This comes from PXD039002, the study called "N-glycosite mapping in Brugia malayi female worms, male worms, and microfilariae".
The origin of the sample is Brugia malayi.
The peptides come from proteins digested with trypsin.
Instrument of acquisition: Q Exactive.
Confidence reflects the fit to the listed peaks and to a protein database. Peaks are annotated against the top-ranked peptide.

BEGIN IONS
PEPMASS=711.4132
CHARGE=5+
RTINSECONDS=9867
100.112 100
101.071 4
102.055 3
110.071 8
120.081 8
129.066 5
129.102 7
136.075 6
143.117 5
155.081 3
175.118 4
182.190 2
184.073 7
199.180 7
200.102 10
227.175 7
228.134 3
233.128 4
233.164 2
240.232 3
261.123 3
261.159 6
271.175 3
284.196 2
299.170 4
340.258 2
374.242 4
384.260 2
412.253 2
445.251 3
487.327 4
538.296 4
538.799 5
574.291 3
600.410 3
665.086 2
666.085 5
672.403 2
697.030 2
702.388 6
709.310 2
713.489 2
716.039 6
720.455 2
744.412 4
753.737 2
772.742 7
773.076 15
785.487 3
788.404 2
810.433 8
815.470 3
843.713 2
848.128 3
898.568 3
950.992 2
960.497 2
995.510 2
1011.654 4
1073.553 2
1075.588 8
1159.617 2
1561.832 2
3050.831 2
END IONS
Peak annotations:
101.071	a2
102.055	immonium E
110.071	immonium H
120.081	immonium F
129.066	b2
136.075	immonium Y
175.118	y1
200.102	b3
228.134	int. GLG
271.175	a4
284.196	int. AVI
299.170	b4
340.258	int. LLI
374.242	int. ILF
384.260	a5
412.253	b5
445.251	y4
487.327	int. ILFL
538.296	y9(2+)
538.799	y9(2+) 13C
574.291	y5
672.403	b7
697.030	y18(3+)
702.388	y6
716.039	y19(3+)
744.412	y13(2+)
753.737	y20(3+)
772.742	y21(3+)
773.076	y21(3+) 13C
785.487	b8
810.433	y22(3+)
815.470	y7
848.128	y23(3+)
898.568	b9
950.992	y16-H2O(2+)
995.510	y17(2+)
1011.654	b10
1073.553	y19(2+)
1075.588	y9
Best hit: GAAVILFLLILIGLGVAYHMGILEPYIKEAQAR, probability 99%
Molecular formula: C169H274N40O41S
Monoisotopic mass: 3552.0306 Da
Precursor mass error: -0.3 ppm
Intensity explained: 48%
Backbone bonds with an ion: 21 of 32
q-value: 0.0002
Protein's organism: Brugia malayi
Observed mass: 3552.030 Da